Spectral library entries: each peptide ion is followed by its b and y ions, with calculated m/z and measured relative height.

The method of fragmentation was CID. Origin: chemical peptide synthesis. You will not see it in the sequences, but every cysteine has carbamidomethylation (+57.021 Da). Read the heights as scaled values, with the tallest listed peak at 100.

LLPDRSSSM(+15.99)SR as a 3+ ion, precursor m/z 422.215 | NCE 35
131.579 1 y2++
175.119 1 y1
205.097 1 y3++
227.175 13 b2
248.613 1 y4++
292.129 1 y5++
298.182 1 b5++
324.228 1 b3
335.645 1 y6++
341.698 1 b6++
409.186 1 y3
413.695 1 y7++
428.730 1 b8++
471.209 1 y8++
496.218 1 y4
502.247 1 b9++
519.735 100 y9++
576.277 1 y10++
583.250 1 y5
595.356 1 b5
670.282 1 y6
682.388 1 b6

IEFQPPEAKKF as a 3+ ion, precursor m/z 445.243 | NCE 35
166.086 2 y1
243.134 27 b2
247.160 1 y4++
294.181 1 y2
360.208 1 y6++
390.202 5 b3
408.734 22 y7++
422.276 1 y3
472.764 2 y8++
493.313 1 y4
518.261 4 b4
546.298 100 y9++
584.822 2 b10++
610.819 29 y10++
615.314 1 b5
622.356 1 y5
719.409 1 y6
816.461 18 y7
841.409 1 b7
912.446 1 b8
944.520 1 y8
1040.541 1 b9

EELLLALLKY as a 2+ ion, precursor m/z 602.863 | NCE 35
182.081 21 y1
259.092 9 b2
304.194 2 y5++
310.176 32 y2
372.177 10 b3
417.278 1 y7++
423.260 19 y3
485.261 8 b4
512.326 100 b9++
536.344 16 y4
538.342 6 y9++
607.381 1 y5
669.382 21 b6
720.465 13 y6
782.466 23 b7
833.549 15 y7
895.550 76 b8
946.634 4 y8
1023.645 39 b9

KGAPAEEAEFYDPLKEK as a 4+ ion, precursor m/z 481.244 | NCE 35
147.113 1 y1
173.116 1 y4+++
177.610 1 b4++
186.124 1 b2
213.129 4 b5++
257.161 5 b3
259.171 3 y4++
276.155 1 y2
277.650 33 b6++
298.164 2 y7+++
307.697 3 y5++
342.172 17 b7++
347.187 4 y8+++
354.214 7 b4
365.211 5 y6++
377.690 34 b8++
390.201 6 y9+++
404.250 1 y3
413.880 34 y10+++
425.251 21 b5
442.211 29 b9++
446.742 16 y7++
456.894 6 y11+++
499.908 7 y12+++
515.746 8 b10++
517.334 2 y4
520.277 44 y8++
523.587 1 y13+++
549.607 1 b15+++
554.293 20 b6
555.938 5 y14+++
579.617 2 y15+++
584.798 100 y9++
592.621 3 b16+++
597.277 1 b11++
598.625 2 y16+++
614.387 2 y5
620.316 54 y10++
654.791 1 b12++
683.336 27 b7
684.838 30 y11++
703.317 1 b13++
729.414 1 y6
749.359 9 y12++
754.373 7 b8
784.878 1 y13++
823.907 1 b15++
833.404 1 y14++
868.923 1 y15++
883.416 2 b9
888.428 1 b16++
892.477 1 y7
897.433 1 y16++
1030.484 1 b10

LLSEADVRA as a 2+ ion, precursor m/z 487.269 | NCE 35
227.175 29 b2
246.156 4 y2
266.148 1 y5++
314.207 4 b3
345.224 13 y3
374.185 8 y7++
430.727 2 y8++
442.745 27 b8++
443.250 27 b4
460.251 10 y4
514.287 3 b5
531.289 15 y5
629.314 6 b6
660.331 8 y6
728.383 2 b7
747.363 100 y7
860.447 2 y8
884.484 1 b8

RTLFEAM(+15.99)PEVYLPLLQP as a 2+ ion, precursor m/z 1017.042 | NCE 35
357.213 1 y3
371.240 1 b3
470.297 1 y4
481.742 1 b8++
518.309 1 b4
546.263 1 b9++
567.350 25 y5
595.797 1 b10++
647.351 3 b5
677.329 4 b11++
680.434 7 y6
718.388 5 b6
733.871 14 b12++
838.939 43 b14++
843.497 5 y7
865.424 30 b7
895.482 100 b15++
942.566 7 y8
962.476 3 b8
1071.609 1 y9
1091.519 4 b9
1168.661 13 y10
1190.587 20 b10
1315.697 1 y11
1353.651 16 b11
1386.734 1 y12
1466.735 93 b12
1515.776 1 y13
1563.788 1 b13
1662.845 1 y14
1676.872 5 b14
1775.929 1 y15
1789.956 16 b15
1918.014 1 b16

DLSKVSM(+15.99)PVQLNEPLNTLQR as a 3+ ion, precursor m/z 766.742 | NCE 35
229.118 1 b2
259.158 1 y4++
272.160 1 b5++
303.178 6 y2
316.150 1 b3
316.180 1 y5++
389.194 2 b7++
416.262 8 y3
421.248 27 y7++
437.721 2 b8++
444.245 5 b4
485.769 5 y8++
487.255 12 b9++
517.309 12 y4
542.791 7 y9++
543.314 7 b5
551.284 10 b10++
599.333 20 y10++
607.826 24 b11++
630.346 8 b6
631.352 20 y5
663.362 21 y11++
664.848 17 b12++
712.896 4 y12++
729.369 98 b13++
744.436 11 y6
761.423 1 y13++
777.381 44 b7
834.941 10 y14++
841.489 100 y7
874.434 4 b8
878.457 7 y15++
891.459 12 b16++
927.991 5 y16++
941.983 5 b17++
970.532 20 y8
973.502 17 b9
992.038 2 y17++
1035.554 4 y18++
1062.554 12 b19++
1084.575 23 y9
1101.561 14 b10
1197.659 10 y10
1214.645 7 b11
1325.717 13 y11
1328.688 3 b12
1424.786 1 y12
1457.730 10 b13
1554.783 1 b14
1668.874 1 y14

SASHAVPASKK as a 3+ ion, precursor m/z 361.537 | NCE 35
138.108 1 y2++
147.113 3 y1
159.076 6 b2
192.087 1 b4++
217.142 1 y4++
227.606 2 b5++
246.108 1 b3
265.668 100 y5++
275.208 1 y2
277.140 23 b6++
315.203 2 y6++
325.666 8 b7++
361.185 1 b8++
362.240 1 y3
383.167 2 b4
404.701 1 b9++
433.277 12 y4
454.204 11 b5
462.767 72 y9++
468.749 2 b10++
498.285 9 y10++
530.330 65 y5
553.273 39 b6
629.398 1 y6
650.326 1 b7
700.435 1 y7
721.363 1 b8
808.395 1 b9

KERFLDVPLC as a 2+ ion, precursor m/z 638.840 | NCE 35
179.048 2 y1
258.145 1 b2
292.133 7 y2
337.703 1 b5++
389.185 63 y3
395.216 1 b6++
414.246 2 b3
444.751 3 b7++
488.254 27 y4
493.277 13 b8++
510.271 1 y8++
549.819 60 b9++
561.314 1 b4
574.792 1 y9++
603.281 1 y5
674.398 7 b5
716.365 1 y6
789.425 46 b6
863.433 1 y7
888.494 100 b7
985.547 2 b8
1019.534 4 y8
1098.631 23 b9
1148.577 4 y9